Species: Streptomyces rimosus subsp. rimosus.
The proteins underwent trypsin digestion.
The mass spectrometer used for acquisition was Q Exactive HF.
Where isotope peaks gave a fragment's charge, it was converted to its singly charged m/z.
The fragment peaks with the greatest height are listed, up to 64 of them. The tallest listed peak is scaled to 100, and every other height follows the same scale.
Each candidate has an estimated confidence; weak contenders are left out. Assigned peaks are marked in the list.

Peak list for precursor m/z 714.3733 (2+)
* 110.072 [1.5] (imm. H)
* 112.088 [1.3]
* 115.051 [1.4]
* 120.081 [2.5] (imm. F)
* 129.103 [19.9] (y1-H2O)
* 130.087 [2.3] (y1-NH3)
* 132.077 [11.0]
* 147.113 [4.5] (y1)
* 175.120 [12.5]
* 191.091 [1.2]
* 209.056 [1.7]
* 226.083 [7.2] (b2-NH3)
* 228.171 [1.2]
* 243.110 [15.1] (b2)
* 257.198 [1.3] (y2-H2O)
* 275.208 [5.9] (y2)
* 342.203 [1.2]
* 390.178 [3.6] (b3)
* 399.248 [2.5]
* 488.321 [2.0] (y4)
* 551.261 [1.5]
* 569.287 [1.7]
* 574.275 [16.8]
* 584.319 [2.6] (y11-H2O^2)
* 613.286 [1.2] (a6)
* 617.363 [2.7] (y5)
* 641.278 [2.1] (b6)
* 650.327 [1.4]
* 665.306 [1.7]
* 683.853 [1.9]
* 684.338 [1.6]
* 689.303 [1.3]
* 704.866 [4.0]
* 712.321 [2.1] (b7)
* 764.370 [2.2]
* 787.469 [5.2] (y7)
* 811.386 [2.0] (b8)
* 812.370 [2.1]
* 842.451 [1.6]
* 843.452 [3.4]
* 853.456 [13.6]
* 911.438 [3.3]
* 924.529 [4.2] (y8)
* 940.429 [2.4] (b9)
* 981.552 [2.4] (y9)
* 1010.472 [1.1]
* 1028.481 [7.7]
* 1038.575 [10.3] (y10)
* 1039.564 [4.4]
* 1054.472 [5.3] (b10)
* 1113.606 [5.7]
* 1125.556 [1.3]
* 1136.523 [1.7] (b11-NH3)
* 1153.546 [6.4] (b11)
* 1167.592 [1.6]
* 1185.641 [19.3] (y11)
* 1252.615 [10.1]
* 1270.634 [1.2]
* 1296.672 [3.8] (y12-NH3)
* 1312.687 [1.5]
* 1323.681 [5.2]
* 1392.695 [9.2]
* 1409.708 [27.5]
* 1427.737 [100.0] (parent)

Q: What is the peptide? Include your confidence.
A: NQFGGHAVENVKK (0.99)

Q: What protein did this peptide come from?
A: 6-phosphogluconate dehydrogenase, decarboxylating (gnd, A0ABY3Z2N1), residues 281 to 293.

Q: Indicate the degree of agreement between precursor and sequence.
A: The calculated m/z comes out at 714.3731, for an error of +0.2 ppm.